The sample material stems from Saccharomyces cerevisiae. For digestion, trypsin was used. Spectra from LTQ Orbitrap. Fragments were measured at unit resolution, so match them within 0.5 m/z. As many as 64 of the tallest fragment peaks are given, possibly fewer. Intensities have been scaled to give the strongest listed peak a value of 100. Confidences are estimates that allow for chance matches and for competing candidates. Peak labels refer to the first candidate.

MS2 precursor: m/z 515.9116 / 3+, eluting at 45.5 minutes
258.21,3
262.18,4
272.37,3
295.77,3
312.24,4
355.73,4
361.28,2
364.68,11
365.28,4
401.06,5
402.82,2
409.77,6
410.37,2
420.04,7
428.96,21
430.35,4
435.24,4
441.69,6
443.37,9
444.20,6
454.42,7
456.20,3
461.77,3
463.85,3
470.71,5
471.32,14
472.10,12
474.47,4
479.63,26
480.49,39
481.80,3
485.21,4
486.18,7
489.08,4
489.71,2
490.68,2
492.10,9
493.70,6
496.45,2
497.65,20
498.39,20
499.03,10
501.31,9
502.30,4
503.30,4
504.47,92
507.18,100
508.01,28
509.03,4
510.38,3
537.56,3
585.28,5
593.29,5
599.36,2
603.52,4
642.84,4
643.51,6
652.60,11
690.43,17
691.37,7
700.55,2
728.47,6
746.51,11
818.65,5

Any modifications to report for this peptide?
No, none.

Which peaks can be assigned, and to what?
{"428.96": "b7^2", "690.43": "y6", "364.68": "b6^2", "691.37": "y6+i", "262.18": "y2", "361.28": "y3", "599.36": "b5"}

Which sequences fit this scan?
#1 FHANEEQSELVDK	99%

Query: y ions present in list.
y2, y3 and y6.

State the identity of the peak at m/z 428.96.
m/z 428.96 corresponds to b7^2, i.e. the first 7 residues (FHANEEQ), charge 2+.